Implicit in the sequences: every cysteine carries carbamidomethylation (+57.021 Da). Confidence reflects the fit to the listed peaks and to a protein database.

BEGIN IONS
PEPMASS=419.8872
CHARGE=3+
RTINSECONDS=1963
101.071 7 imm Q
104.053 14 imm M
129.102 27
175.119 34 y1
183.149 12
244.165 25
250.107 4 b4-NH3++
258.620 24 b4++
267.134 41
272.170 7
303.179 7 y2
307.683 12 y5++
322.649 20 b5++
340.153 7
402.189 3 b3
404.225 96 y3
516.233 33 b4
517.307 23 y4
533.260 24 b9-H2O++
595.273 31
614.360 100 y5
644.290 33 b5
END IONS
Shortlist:
1) MRNNQPITQR (99%)
Modifications: none
Chemical formula: C50H88N20O16S
Monoisotopic mass: 1256.6408 Da
Error: -0.8 ppm
Explained intensity: 74%
Bond coverage: 7 of 9
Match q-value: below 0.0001
Protein's organism: Pseudomonas putida
Precursor neutral mass: 1256.640 Da
Residues whose order the peaks leave open: M1-N3

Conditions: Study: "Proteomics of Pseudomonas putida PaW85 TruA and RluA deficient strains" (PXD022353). The sample was sourced from Pseudomonas putida KT2440. The sample: strain: PaW85 (KT2440 isogenic); material: whole cells; genotype: wild type; medium: M9 glucose + casamino acids; time: mid-log phase. Digest: trypsin. Instrument used: LTQ Orbitrap XL.